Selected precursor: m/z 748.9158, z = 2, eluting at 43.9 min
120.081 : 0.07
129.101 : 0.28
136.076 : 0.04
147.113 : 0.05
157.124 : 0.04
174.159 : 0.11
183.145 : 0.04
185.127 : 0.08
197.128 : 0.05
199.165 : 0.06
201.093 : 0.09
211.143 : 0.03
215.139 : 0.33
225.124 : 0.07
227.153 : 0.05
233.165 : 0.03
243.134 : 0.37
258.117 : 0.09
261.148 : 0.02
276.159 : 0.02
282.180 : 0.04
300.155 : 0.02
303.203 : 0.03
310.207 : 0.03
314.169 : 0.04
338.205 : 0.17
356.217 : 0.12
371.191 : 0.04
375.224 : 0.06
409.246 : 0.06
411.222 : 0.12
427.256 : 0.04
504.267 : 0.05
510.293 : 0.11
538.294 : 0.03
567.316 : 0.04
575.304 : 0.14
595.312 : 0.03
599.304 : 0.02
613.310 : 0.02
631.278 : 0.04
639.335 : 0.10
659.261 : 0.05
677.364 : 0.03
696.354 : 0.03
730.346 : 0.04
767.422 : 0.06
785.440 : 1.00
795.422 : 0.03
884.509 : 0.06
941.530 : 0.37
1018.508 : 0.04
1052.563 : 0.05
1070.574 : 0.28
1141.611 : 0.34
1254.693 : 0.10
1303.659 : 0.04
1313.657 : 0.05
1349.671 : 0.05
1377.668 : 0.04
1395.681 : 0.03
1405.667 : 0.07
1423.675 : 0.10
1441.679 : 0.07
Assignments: 147.113 is y1, 276.159 is y2, 375.224 is y3, 504.267 is y4, 575.304 is y5, 785.440 is y7, 884.509 is y8, 941.530 is y9, 1070.574 is y10, 1141.611 is y11, 1254.693 is y12, 243.134 is b2, 356.217 is b3, 427.256 is b4, 129.101 is y1-H2O, 1052.563 is y10-H2O, 225.124 is b2-H2O, 338.205 is b3-H2O, 409.246 is b4-H2O, 595.312 is b6-H2O, 215.139 is a2, 185.127 is internal-LA, 197.128 is internal-VP, 211.143 is internal-PI, 282.180 is internal-PIA, 300.155 is internal-AEV, 314.169 is internal-LAE, 371.191 is internal-LAEG, 411.222 is internal-PIAE, 510.293 is internal-PIAEV, 639.335 is internal-PIAEVE
Rank 1: ELLAEGVPIAEVEK (0.99)
Modifications: none; Elemental formula: C67H113N15O23; Calculated mass: 1495.8134 Da; Order taken from the database: E1-L2, P8-I9

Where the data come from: Peptides were produced with trypsin as the protease.